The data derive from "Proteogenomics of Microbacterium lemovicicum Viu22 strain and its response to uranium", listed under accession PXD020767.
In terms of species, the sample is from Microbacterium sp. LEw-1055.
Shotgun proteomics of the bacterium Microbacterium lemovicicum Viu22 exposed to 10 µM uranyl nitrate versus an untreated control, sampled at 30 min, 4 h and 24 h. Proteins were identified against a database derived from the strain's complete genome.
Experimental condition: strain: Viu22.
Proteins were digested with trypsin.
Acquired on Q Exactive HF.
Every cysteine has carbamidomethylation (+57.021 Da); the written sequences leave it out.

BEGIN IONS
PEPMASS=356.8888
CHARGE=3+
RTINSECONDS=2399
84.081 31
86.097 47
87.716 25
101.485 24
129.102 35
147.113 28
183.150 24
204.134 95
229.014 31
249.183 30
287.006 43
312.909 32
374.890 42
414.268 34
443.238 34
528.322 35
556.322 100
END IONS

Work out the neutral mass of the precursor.
First m/z − 1.00728, then × 3: 1067.645 Da.

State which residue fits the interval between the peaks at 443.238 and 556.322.
The distance between the peaks is 113.084, which fits the residue mass of leucine or isoleucine (L/I), 113.084.

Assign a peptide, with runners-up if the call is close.
SRAAGLVPLGK
How sure: high
Next best: none close

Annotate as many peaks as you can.
b_6 at 556.32, y_2 at 204.13, Imm-L/I at 86.10, y_1-H2O at 129.10, y_4 at 414.27, b_5 at 443.24, Imm-K-NH3 at 84.08, y_1 at 147.11

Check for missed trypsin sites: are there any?
The sequence shows 1: after R2.